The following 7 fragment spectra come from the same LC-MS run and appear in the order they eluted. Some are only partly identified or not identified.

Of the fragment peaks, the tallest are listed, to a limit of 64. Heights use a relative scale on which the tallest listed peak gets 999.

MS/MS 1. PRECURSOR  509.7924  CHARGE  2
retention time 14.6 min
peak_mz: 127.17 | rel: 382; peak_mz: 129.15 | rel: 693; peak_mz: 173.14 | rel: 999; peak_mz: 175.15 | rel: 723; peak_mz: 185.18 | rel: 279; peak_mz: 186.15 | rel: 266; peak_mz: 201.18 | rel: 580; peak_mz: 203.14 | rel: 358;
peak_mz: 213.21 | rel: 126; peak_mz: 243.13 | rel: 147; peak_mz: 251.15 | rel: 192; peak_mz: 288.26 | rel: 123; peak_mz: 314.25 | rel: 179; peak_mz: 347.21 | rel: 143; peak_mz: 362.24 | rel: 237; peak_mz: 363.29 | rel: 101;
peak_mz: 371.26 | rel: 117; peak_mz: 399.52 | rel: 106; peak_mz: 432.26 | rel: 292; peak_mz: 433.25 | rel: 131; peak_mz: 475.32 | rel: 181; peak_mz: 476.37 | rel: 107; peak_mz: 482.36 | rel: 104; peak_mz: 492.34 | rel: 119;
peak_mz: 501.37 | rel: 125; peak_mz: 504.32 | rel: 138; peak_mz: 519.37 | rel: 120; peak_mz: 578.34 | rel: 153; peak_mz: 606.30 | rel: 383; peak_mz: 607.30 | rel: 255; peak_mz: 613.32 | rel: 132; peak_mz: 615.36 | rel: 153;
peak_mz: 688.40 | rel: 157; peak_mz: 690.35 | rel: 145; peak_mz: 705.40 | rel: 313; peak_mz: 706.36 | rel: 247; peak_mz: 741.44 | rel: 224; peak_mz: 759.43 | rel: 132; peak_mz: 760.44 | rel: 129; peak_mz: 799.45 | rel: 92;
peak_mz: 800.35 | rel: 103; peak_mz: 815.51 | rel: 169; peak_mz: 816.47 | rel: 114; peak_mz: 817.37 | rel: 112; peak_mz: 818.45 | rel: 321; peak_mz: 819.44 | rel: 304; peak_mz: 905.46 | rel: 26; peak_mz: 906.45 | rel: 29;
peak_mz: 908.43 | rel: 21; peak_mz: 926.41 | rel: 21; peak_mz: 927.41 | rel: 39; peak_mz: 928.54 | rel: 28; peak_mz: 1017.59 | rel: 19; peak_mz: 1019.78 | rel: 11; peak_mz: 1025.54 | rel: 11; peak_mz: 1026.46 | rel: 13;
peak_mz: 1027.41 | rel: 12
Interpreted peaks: 432.26 y4 | 519.37 y5 | 606.30 y6 | 705.40 y7 | 818.45 y8 | 201.18 b2 | 314.25 b3 | 129.15 y1-H2O | 688.40 y7-NH3 | 482.36 b5-H2O | 173.14 a2
Top hit: SLLVSSPSTK
Certainty: very likely
Chemical formula: C44H79N11O16
Bonds covered: 5 of 9
Observed mass: 1017.570 Da
Residues the ladder does not order: S1-L2, P7-K10

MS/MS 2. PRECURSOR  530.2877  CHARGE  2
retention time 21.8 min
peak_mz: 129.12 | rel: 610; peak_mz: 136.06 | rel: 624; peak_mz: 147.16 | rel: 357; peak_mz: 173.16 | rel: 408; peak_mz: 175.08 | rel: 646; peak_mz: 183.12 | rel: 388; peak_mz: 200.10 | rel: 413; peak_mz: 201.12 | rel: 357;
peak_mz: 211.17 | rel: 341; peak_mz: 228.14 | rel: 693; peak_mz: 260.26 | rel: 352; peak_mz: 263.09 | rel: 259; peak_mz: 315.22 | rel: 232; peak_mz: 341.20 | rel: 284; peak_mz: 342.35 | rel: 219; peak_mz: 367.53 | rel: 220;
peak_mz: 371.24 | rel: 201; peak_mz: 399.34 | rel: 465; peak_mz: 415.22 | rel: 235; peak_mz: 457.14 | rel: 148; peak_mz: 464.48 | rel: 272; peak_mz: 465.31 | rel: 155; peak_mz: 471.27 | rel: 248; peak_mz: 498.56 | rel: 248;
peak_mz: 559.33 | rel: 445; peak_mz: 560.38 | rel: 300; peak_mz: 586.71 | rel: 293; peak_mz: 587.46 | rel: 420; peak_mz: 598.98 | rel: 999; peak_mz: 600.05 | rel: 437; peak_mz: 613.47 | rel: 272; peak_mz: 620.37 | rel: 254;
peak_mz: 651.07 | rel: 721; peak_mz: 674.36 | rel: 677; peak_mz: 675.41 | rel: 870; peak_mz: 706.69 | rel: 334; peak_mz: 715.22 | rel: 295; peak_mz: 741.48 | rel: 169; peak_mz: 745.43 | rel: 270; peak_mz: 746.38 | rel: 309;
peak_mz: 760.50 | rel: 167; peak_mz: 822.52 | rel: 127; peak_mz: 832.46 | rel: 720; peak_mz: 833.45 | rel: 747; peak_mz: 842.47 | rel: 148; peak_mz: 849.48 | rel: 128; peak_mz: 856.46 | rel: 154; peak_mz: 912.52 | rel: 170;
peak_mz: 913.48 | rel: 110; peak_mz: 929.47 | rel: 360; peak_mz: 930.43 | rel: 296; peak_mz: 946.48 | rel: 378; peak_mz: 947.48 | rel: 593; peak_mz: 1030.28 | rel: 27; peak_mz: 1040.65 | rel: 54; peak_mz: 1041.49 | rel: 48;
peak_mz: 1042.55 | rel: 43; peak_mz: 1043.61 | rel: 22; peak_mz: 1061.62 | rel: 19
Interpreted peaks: 175.08 y1 | 745.43 y5 | 832.46 y6 | 228.14 b2 | 315.22 b3 | 471.27 b4 | 211.17 b2-NH3 | 200.10 a2
Top hit: QVSRERER
Certainty: toss-up
Observed mass: 1058.561 Da

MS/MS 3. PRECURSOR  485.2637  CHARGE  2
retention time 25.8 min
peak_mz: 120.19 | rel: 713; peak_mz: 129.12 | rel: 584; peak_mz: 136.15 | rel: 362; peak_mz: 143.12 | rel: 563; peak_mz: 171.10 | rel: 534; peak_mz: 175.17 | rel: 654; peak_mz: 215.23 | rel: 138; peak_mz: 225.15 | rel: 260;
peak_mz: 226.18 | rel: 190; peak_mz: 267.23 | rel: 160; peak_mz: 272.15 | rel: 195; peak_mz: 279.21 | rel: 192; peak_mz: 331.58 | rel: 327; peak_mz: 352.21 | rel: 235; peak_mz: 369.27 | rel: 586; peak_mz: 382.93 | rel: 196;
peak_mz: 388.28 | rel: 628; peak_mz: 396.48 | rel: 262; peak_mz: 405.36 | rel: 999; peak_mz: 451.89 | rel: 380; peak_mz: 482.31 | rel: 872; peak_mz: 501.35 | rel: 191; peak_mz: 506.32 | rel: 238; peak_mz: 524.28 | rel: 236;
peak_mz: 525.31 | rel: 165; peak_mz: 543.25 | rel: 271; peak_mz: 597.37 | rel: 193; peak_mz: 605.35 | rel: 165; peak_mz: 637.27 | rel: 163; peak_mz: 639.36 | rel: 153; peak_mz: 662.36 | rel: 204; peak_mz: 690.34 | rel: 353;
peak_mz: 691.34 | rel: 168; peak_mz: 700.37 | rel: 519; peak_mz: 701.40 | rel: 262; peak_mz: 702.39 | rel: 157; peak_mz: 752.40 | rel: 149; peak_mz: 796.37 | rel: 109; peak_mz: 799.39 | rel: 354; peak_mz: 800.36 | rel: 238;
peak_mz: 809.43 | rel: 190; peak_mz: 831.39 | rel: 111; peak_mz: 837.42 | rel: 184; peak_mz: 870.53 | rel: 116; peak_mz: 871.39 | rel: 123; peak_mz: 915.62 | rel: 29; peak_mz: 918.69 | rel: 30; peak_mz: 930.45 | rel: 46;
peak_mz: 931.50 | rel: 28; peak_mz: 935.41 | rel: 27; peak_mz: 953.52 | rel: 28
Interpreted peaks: no assignments
Top hit: none found
Observed mass: 968.513 Da

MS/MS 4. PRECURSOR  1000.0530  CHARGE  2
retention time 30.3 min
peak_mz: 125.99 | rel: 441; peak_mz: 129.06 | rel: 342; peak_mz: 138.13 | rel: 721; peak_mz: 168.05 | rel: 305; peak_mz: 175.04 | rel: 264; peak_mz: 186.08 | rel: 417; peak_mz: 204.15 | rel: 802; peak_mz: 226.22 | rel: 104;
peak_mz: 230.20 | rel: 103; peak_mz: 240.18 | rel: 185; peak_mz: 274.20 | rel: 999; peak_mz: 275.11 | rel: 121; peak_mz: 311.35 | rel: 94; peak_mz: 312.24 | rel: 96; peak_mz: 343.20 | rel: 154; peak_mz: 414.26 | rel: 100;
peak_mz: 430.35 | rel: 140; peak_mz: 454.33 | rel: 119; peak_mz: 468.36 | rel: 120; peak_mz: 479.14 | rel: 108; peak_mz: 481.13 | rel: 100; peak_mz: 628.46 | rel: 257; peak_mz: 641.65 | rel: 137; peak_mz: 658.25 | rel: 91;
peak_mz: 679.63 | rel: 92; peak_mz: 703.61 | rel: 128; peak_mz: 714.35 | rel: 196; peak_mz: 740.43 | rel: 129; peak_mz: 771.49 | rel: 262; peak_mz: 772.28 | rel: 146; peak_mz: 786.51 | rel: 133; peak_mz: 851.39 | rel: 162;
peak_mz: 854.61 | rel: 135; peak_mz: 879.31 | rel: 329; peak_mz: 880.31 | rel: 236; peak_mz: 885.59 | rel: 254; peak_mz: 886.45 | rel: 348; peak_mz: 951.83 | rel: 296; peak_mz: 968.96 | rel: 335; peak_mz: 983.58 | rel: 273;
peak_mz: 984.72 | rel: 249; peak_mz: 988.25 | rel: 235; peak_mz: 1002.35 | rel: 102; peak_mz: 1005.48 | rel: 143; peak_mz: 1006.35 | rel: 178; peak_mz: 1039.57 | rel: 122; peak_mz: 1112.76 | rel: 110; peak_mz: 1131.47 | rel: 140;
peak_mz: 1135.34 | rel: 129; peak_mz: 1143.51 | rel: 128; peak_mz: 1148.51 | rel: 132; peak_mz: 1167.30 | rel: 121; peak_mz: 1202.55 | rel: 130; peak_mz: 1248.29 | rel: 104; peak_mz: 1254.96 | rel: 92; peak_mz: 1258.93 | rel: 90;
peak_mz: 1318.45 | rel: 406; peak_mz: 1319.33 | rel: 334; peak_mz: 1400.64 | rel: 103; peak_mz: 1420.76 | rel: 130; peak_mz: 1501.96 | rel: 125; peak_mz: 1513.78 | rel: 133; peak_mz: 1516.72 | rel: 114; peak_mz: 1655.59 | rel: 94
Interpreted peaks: no assignments
Top hit: no confident match
Observed mass: 1998.091 Da

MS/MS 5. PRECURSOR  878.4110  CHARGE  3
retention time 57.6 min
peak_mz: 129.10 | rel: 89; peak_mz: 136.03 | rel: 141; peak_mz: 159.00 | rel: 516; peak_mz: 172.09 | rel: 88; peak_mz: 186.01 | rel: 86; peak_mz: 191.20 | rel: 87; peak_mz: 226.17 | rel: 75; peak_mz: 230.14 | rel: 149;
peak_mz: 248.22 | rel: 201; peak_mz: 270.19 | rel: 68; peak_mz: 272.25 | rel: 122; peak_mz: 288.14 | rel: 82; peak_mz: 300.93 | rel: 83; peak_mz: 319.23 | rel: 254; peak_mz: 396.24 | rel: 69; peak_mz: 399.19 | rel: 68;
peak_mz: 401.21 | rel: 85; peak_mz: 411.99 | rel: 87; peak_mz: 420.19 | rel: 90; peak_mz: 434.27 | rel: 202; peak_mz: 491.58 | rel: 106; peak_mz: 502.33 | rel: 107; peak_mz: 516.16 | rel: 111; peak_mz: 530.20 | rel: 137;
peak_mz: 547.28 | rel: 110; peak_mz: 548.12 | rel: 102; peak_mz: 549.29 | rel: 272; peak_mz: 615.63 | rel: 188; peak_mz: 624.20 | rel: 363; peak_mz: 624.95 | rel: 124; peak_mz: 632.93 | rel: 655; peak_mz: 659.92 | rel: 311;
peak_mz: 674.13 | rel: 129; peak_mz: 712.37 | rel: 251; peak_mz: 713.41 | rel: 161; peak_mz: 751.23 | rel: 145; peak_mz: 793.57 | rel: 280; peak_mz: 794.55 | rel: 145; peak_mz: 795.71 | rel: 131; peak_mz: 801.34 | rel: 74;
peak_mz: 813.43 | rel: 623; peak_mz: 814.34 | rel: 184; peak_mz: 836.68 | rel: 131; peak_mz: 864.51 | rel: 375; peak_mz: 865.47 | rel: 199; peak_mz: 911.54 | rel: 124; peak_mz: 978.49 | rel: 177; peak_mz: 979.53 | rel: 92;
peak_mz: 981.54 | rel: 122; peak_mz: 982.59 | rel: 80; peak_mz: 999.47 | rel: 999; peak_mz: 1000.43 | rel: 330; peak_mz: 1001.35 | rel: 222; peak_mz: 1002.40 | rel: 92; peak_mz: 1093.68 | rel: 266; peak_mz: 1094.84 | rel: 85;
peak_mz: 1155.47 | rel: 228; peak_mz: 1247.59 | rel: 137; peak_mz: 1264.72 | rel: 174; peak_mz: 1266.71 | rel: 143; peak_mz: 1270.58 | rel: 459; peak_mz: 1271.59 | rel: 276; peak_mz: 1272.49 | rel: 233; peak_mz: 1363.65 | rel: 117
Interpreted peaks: no assignments
Top hit: unknown
Observed mass: 2632.211 Da

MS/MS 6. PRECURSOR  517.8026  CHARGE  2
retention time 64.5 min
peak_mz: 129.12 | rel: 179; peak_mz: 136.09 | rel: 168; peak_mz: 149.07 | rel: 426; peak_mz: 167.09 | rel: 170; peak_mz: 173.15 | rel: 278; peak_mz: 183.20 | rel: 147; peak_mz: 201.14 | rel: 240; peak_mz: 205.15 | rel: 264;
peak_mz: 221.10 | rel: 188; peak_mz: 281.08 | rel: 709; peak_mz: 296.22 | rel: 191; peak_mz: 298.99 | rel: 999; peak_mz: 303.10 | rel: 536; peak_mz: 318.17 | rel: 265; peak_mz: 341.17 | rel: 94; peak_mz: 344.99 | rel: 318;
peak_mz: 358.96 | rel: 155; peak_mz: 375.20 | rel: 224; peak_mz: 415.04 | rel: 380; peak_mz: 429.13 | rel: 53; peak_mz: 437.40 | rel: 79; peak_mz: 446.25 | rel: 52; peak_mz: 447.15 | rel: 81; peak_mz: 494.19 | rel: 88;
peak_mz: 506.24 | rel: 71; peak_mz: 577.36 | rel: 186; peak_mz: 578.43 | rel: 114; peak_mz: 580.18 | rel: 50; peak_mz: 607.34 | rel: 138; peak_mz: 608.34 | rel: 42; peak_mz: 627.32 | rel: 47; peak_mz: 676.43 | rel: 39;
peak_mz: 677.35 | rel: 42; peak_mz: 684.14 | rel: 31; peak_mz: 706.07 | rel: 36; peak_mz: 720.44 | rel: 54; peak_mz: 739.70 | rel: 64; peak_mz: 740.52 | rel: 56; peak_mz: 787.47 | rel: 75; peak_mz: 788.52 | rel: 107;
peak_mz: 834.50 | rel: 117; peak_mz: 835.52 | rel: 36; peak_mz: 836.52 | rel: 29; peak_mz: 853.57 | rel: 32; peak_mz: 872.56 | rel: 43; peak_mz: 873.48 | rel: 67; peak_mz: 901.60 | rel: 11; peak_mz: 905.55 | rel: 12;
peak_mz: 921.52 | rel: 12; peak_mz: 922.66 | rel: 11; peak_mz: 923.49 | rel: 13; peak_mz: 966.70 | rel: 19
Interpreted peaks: no assignments
Top hit: no peptide assigned
Observed mass: 1033.591 Da

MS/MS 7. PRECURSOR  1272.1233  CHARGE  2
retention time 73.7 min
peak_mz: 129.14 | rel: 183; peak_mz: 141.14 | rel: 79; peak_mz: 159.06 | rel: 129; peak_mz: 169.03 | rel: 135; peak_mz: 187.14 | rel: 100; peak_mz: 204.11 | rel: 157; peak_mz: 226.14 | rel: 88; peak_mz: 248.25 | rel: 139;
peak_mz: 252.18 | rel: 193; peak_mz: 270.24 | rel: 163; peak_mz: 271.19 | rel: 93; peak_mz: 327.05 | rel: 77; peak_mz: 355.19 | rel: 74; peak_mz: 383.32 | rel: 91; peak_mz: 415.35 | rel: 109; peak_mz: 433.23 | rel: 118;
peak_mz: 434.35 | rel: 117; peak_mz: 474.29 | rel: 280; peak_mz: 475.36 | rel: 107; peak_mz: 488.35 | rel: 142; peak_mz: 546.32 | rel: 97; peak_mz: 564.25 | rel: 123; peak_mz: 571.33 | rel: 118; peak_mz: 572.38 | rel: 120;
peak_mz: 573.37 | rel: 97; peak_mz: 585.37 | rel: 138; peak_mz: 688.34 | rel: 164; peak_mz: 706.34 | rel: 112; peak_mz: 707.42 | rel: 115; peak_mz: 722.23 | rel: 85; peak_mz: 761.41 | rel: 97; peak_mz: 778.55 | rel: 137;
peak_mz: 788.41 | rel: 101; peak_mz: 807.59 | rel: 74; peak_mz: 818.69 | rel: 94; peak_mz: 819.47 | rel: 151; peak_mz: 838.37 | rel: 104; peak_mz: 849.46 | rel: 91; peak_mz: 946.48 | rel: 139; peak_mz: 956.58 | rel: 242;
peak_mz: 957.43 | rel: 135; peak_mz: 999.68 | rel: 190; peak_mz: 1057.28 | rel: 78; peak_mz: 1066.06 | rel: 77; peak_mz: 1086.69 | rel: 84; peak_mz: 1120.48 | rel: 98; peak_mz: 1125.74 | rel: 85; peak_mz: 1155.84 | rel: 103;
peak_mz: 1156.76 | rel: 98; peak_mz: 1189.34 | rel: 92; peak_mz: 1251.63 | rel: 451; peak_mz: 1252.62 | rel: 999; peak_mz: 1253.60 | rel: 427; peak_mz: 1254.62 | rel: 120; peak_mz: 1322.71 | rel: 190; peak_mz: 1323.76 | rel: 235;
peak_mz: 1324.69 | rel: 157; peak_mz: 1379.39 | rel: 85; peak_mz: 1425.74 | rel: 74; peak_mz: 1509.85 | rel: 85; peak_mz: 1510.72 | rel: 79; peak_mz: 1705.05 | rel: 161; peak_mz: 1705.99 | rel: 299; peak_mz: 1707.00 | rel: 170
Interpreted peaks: no assignments
Top hit: unassigned
Observed mass: 2542.232 Da

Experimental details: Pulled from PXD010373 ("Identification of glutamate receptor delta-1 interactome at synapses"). The sample originates from Mus musculus. The study maps proteins that bind the glutamate receptor delta-1 (GluD1) at developing synapses, to explain how it organises inhibitory synapses. GluD1 was immunoprecipitated from synaptic membrane fractions of postnatal day 15 mouse brains in three independent replicates, each compared with a control pull-down using total rabbit IgG. Sample conditions: strain: Swiss; material: brain synaptic membrane fraction; time: postnatal day 15; extract: immunoprecipitation, on-bead tryptic digest. The sample was digested using trypsin. Instrument: Orbitrap Fusion Lumos, HCD. MS2 resolution: low (0.5 m/z tolerance).